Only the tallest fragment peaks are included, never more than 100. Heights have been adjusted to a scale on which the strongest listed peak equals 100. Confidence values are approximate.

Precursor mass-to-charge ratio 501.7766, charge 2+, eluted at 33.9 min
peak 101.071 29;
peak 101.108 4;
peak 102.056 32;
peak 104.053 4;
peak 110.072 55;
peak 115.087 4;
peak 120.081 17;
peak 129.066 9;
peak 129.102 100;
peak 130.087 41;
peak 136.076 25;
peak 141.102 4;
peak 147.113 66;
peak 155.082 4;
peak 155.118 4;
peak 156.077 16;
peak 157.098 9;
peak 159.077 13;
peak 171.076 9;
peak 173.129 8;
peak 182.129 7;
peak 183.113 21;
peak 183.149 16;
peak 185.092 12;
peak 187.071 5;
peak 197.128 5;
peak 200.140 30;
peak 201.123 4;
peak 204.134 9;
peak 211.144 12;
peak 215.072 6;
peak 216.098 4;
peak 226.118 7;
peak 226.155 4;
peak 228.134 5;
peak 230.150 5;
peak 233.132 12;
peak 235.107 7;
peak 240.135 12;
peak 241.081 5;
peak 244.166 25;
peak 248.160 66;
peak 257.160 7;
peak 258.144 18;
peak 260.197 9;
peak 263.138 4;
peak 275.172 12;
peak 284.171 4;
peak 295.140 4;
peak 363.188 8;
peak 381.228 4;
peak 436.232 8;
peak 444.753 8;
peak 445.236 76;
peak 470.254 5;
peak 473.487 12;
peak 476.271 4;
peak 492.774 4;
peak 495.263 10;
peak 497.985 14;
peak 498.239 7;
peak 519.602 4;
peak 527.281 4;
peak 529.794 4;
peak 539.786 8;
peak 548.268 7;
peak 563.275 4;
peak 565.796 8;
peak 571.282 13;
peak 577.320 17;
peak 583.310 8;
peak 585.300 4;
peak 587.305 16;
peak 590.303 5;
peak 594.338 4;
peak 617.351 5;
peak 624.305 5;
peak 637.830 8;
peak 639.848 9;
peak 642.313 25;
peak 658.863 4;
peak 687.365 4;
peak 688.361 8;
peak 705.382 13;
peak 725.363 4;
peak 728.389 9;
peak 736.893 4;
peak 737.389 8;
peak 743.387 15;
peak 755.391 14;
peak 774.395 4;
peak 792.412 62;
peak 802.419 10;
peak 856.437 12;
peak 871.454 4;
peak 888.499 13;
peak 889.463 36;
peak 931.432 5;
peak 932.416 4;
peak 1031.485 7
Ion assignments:
y1	147.11
y2	248.16
y3	363.19
y4	476.27
y5	577.32
y6	705.38
y7	792.41
y8	889.46
y8(2+)	445.24
b2	211.14
b5	527.28
b7	755.39
b8	856.44
y1-H2O	129.10
y1-NH3	130.09
y2-H2O	230.15
y6-H2O	687.37
y7-H2O	774.40
y8-H2O	871.45
y8-H2O(2+)	436.23
b7-H2O	737.39
a2	183.15
parent-H2O(2+)	492.77
int PSQTID	642.31
Q immonium	101.07
K immonium	101.11
Sequence: LPSQTIDTK (confident, 99%)
Mods: none
Formula: C43H75N11O16
Monoisotopic mass: 1001.5393 Da
Error: -0.7 ppm
Bonds covered: 8 of 8
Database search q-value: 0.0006
Organism: Mus musculus
Measured neutral mass: 1001.539 Da

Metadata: Sample origin: Mus musculus. Sample conditions: strain: C57BL/10J; extract: SDS lysate, MED FASP LysC and trypsin digest. enzyme=trypsin. For these measurements the instrument was Q Exactive HF and fragmentation was done by HCD.